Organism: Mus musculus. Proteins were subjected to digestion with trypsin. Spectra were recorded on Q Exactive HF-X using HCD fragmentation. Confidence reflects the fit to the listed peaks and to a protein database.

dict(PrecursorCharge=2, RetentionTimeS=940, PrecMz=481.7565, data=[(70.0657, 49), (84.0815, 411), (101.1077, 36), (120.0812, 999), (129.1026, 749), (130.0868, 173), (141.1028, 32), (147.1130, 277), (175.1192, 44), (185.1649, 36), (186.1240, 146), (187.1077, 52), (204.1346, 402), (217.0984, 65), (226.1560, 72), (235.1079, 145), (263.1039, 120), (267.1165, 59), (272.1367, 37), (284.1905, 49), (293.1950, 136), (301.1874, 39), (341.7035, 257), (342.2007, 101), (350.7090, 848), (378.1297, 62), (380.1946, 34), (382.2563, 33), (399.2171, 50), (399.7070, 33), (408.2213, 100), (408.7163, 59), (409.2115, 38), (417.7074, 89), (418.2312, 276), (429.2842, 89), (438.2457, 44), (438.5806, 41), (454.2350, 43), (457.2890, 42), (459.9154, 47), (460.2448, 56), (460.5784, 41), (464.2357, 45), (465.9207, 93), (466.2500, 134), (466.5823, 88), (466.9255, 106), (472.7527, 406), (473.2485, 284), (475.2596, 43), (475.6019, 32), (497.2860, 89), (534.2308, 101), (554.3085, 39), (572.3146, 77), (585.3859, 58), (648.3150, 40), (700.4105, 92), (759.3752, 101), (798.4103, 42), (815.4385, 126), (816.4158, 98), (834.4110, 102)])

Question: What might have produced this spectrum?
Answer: FDDRPKGK
Estimated probability: 99%

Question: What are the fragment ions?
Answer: 70.0657 imm. P; 84.0815 imm. K-NH3; 101.1077 imm. K; 120.0812 imm. F; 129.1026 y(1)-H2O; 130.0868 y(1)-NH3; 147.1130 y(1); 186.1240 y(2)-H2O; 187.1077 y(2)-NH3; 204.1346 y(2); 226.1560 int PK; 235.1079 a(2); 263.1039 b(2); 272.1367 int DR; 293.1950 y(5)²⁺; 341.7035 y(6)-H2O²⁺; 342.2007 y(6)-NH3²⁺; 350.7090 y(6)²⁺; 378.1297 b(3); 380.1946 b(6)²⁺; 382.2563 int RPK; 399.2171 y(7)-H2O²⁺; 399.7070 y(7)-NH3²⁺; 408.2213 y(7)²⁺; 429.2842 y(4); 472.7527 p-H2O²⁺; 473.2485 p-NH3²⁺; 497.2860 int DRPK; 534.2308 b(4); 585.3859 y(5); 700.4105 y(6); 759.3752 b(6); 798.4103 y(7)-NH3; 815.4385 y(7)

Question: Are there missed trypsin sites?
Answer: missed=1; after K6.

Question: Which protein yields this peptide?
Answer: FMR1-interacting protein NUFIP2 (Nufip2, Q5F2E7), residues 315 to 322.

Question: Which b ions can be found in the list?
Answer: b2, b3, b4 and b6.